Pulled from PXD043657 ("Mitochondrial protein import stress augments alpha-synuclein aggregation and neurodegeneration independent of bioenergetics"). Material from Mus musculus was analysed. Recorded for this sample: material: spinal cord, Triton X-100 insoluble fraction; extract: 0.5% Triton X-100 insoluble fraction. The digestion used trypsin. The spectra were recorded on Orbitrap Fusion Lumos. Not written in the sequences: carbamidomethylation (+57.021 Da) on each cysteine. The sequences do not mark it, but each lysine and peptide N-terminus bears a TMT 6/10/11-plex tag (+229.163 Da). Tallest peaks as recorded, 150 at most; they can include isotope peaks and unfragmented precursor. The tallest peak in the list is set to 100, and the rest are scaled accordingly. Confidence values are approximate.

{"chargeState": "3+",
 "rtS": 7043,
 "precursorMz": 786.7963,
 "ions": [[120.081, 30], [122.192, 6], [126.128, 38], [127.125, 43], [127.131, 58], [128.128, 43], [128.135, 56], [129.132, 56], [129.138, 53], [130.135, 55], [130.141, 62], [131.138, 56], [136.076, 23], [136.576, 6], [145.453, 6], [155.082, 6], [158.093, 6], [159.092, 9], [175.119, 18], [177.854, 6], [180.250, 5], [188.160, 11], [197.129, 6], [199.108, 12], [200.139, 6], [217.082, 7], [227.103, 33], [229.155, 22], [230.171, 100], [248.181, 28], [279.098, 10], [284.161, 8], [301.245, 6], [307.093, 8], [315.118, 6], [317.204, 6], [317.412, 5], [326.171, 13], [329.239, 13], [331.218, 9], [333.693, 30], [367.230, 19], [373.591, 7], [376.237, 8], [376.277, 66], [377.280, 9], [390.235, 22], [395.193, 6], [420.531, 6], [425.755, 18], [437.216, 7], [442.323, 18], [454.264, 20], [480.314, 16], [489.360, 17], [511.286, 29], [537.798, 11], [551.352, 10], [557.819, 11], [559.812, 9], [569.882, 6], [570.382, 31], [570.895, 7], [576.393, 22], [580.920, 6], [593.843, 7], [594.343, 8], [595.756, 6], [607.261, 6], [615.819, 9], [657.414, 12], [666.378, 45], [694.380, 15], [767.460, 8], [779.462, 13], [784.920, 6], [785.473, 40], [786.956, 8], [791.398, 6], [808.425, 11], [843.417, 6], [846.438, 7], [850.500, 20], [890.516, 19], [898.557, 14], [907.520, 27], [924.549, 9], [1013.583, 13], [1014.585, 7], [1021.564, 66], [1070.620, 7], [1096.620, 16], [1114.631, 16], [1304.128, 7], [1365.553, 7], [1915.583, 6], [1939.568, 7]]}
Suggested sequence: VLQSQLDTLLQGQESIK (high, 99%)
Molecular formula: C98[13C]8H182N24[15N]2O33
Intensity explained: 50%
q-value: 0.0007
Order not shown by the fragments: Q5-L6, L9-Q11, G12-E14
Peak assignments: reporter ion (126.128), reporter ion (127.125), reporter ion (127.131), reporter ion (128.128), reporter ion (128.135), reporter ion (129.132), reporter ion (129.138), reporter ion (130.135), reporter ion (130.141), reporter ion (131.138), intact tag (230.171), a1 (301.245), b1 (329.239), y1 (376.277), y1 iso1 (377.280), b2 (442.323), y2 (489.360), y8-NH3++ (557.819), b3 (570.382), y3 (576.393), b4 (657.414), b5-H2O (767.460), y6 (890.516), b6 (898.557), b7 (1013.583), b7 iso1 (1014.585), b8-H2O (1096.620), b8 (1114.631)